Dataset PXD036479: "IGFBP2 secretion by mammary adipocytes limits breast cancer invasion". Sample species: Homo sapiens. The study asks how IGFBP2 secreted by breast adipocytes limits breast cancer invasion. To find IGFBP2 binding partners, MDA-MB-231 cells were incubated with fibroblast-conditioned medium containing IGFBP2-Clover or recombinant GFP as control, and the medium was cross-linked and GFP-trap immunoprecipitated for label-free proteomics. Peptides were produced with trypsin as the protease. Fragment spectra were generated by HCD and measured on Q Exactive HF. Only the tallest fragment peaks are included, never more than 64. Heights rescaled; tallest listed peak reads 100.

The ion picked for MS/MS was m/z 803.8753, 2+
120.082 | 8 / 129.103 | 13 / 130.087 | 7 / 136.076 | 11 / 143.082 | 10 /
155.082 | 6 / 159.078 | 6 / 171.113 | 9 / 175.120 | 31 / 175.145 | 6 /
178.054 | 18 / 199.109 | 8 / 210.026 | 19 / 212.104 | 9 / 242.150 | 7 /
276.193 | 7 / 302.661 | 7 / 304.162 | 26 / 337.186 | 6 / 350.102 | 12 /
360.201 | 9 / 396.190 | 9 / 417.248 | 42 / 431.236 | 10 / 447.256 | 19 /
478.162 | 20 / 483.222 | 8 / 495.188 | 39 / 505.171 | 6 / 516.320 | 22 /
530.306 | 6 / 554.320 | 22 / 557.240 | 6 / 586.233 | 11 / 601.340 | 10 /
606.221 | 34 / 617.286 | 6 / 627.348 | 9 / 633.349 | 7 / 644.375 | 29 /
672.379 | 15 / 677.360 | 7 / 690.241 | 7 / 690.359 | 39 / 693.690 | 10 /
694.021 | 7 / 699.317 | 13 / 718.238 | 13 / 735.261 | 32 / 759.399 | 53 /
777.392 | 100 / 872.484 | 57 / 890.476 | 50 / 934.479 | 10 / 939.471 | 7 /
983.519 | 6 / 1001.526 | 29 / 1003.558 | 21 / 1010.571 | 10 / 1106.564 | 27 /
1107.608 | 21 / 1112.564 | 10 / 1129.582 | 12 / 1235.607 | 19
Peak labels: a2 at 171.113; y1 at 175.120; b2 at 199.109; y2 at 304.162; b3 at 350.102; y3 at 417.248; b4 at 478.162; int. PC(triox)QQ at 505.171; y4 at 516.320; b5 at 606.221; y5-NH3 at 627.348; y5 at 644.375; b6-NH3 at 718.238; b6 at 735.261; y6 at 759.399; y7 at 872.484; y8-H2O at 983.519; y8 at 1001.526; y9-NH3 at 1112.564; y9 at 1129.582
Best candidate: TPC(triox)QQELDQVLER, high, 90%
Formula: C64H107N19O27S
Backbone bonds with an ion: 11 of 12
Observed mass: 1605.736 Da
Residues the ladder does not order: T1-P2